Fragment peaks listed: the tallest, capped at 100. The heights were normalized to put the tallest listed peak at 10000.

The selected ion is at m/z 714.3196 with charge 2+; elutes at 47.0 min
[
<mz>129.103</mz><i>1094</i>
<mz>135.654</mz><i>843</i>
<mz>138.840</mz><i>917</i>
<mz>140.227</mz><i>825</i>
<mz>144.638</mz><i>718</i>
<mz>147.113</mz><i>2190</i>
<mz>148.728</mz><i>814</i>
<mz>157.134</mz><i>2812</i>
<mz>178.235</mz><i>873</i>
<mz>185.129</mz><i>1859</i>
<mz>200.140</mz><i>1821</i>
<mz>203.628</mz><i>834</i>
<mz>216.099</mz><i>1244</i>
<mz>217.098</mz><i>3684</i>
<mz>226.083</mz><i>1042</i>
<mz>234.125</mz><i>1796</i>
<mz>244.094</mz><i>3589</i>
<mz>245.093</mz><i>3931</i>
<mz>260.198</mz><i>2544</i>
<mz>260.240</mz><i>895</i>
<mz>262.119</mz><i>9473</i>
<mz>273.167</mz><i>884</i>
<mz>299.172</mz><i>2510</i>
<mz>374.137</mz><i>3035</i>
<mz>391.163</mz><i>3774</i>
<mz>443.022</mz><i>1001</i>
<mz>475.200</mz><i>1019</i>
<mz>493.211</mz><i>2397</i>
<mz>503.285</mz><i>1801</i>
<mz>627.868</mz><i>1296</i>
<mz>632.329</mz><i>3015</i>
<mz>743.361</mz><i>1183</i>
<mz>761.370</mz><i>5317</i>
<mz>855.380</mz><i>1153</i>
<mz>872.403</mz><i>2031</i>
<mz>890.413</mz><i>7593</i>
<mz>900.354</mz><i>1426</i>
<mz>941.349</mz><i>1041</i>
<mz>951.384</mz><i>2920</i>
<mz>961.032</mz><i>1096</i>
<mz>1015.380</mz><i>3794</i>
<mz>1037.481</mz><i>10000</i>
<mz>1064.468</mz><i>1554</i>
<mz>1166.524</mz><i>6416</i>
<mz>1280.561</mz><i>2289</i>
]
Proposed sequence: FNEFEEENEIK [99%]
Mods: none
Elemental formula: C63H90N14O24
Theoretical neutral mass: 1426.6252 Da
Share of listed intensity explained: 65%
Bonds covered: 9 of 10
Protein: E1-E2 ATPase, putative (PBANKA_1361600, A0A509AQP0)
Taxon: Plasmodium berghei
Assignments:
147.113	y1
260.198	y2
503.285	y4
632.329	y5
761.370	y6
890.413	y7
1037.481	y8
1166.524	y9
1280.561	y10
262.119	b2
391.163	b3
129.103	y1-H2O
743.361	y6-H2O
872.403	y7-H2O
245.093	b2-NH3
374.137	b3-NH3
234.125	a2
216.099	int(NE-CO)
226.083	int(NE-H2O)
244.094	int(NE)

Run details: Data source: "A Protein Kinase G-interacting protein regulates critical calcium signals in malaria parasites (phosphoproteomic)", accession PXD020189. Organism of origin: Plasmodium berghei ANKA. Experimental condition: strain: ANKA. Cleavage enzyme: trypsin. The mass spectrometer used for acquisition was Orbitrap Fusion Lumos.